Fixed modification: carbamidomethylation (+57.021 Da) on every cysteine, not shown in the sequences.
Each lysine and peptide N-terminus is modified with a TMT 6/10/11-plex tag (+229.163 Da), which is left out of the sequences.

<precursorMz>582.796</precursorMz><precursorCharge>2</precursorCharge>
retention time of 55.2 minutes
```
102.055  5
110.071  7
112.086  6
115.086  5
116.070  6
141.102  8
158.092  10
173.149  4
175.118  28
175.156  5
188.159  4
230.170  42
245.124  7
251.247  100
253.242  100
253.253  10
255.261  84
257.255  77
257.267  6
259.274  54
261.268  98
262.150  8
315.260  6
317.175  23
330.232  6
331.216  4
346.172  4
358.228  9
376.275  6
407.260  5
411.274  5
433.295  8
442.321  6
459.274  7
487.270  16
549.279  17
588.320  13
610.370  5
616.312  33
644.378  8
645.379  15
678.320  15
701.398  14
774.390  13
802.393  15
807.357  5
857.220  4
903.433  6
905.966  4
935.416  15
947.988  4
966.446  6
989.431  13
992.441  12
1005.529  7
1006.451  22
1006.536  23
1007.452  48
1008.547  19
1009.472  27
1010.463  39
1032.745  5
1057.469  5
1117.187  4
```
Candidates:
1. QEEWTSR (confidence 0.99)
Modified residues: only the fixed ones
Calculated mass: 1163.5774 Da
Share of listed intensity explained: 21%
Backbone bonds with an ion: 6 of 6
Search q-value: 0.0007
Source protein: Adenylate kinase (MGAL_10B025828, A0A8B6CT20)
Position in protein: 644-650
Protein's organism: Mytilus galloprovincialis
Precursor neutral mass: 1163.577 Da
Order not shown by the fragments: none
Fragment matches: 175.118 y(1) | 262.150 y(2) | 549.279 y(4) | 678.320 y(5) | 807.357 y(6) | 358.228 b(1) | 487.270 b(2) | 616.312 b(3) | 802.393 b(4) | 903.433 b(5) | 158.092 y(1)-NH3 | 245.124 y(2)-NH3 | 346.172 y(3)-NH3 | 330.232 a(1) | 459.274 a(2) | 588.320 a(3) | 102.055 imm. E | 112.086 imm. R-NH3 | 230.170 cleaved tag

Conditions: Material from Mytilus galloprovincialis was analysed. The sample: run type: fraction series; material: gills; mixed conditions: control, solvent control (acetone) and TDCPP 10 µg/L at 7 and 28 days; extract: high pH reversed-phase peptide fraction; fraction: fraction 1. Enzymatic digestion was performed using trypsin. Mass spectrometer: LTQ Orbitrap Elite.